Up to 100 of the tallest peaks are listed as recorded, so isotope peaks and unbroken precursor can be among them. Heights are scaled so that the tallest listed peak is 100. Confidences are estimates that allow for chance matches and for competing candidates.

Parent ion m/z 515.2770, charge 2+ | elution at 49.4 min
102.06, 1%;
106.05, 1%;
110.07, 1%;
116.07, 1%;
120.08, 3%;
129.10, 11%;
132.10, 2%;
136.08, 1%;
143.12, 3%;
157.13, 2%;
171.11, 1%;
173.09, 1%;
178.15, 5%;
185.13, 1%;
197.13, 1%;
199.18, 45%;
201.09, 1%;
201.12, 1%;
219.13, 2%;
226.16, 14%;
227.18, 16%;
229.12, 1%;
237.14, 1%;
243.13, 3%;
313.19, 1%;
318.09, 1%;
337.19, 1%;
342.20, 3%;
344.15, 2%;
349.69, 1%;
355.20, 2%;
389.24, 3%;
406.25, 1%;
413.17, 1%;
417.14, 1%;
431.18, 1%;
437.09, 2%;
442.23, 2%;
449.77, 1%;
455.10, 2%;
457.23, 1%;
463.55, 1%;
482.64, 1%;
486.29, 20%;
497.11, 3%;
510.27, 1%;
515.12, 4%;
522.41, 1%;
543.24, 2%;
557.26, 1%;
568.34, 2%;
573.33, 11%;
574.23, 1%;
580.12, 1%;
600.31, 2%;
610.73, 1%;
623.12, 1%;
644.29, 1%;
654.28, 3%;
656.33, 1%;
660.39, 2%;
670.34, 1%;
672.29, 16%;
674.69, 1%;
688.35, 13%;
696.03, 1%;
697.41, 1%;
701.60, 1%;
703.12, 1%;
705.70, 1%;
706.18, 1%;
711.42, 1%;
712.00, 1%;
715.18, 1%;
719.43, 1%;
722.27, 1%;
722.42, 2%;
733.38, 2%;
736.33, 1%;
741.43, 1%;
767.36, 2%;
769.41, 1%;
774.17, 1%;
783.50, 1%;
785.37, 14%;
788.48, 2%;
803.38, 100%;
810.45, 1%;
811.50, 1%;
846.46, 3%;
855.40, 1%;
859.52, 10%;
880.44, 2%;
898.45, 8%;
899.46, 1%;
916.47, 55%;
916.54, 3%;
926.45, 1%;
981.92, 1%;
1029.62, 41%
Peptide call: ILDDSPKEI
Assignment confidence: secure
Modifications: none
Elemental formula: C45H76N10O17
Intensity explained: 65%
Backbone bonds with an ion: 8 of 8
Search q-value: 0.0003
Protein: F-box only protein 8 (FBXO8, Q9NRD0)
Species: Homo sapiens
Observed mass: 1028.539 Da
Order not fixed by the main ion series: none
Interpreted peaks: 803.38 -> y7; 916.47 -> y8; 199.18 -> a2; 486.29 -> y4; 227.18 -> b2; 785.37 -> y7-H2O; 226.16 -> internal-PK; 688.35 -> y6; 573.33 -> y5; 898.45 -> b8; 243.13 -> y2-H2O; 389.24 -> y3; 342.20 -> b3; 880.44 -> b8-H2O; 355.20 -> internal-PKE; 132.10 -> y1; 442.23 -> internal-SPKE; 344.15 -> internal-LDD; 313.19 -> internal-SPK; 229.12 -> internal-LD; 899.46 -> b8+i; 431.18 -> internal-LDDS; 670.34 -> y6-H2O; 769.41 -> b7; 318.09 -> internal-DDS; 457.23 -> b4; 102.06 -> Imm-E; 201.12 -> internal-LD-CO; 337.19 -> internal-PKE-H2O

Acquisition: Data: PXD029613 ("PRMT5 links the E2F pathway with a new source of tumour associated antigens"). Organism of origin: Homo sapiens. Sample details: strain: HCT116; material: colon cancer cells. Measurement was carried out with no protease digestion. The instrument was Orbitrap Fusion Lumos.